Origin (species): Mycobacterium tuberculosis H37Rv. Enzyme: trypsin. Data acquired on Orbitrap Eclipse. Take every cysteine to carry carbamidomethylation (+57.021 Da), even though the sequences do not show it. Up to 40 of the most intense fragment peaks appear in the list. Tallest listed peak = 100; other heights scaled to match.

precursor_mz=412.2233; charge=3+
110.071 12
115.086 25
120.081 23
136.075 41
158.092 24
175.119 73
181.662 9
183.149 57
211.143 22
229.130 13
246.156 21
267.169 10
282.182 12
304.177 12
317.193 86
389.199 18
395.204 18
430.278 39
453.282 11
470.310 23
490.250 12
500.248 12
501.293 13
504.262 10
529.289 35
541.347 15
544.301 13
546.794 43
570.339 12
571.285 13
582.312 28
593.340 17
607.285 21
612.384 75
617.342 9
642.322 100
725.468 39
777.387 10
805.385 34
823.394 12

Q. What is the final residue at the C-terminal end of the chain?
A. R (arginine).

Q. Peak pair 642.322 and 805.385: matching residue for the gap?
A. It works out to 163.063, which fits tyrosine (Y) (residue mass 163.063).

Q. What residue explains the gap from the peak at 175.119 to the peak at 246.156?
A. The distance between the peaks is 71.037, which fits the residue mass of alanine (A), 71.037.

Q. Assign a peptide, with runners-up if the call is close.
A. AAIRDDYLAAR, high, 99%

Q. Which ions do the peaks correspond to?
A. 642.322 is b6, 317.193 is y3, 175.119 is y1, 546.794 is y9++, 136.075 is imm Y, 430.278 is y4, 805.385 is b7, 582.312 is y10++, 115.086 is a2, 158.092 is y1-NH3, 246.156 is y2, 593.340 is y5, 229.130 is y2-NH3, 823.394 is y7, 500.248 is int(IRDD), 490.250 is y8++, 777.387 is a7

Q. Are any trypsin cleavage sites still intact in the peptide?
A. The enzyme failed to cut after R4, giving a count of 1.

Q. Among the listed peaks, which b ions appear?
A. b6 and b7.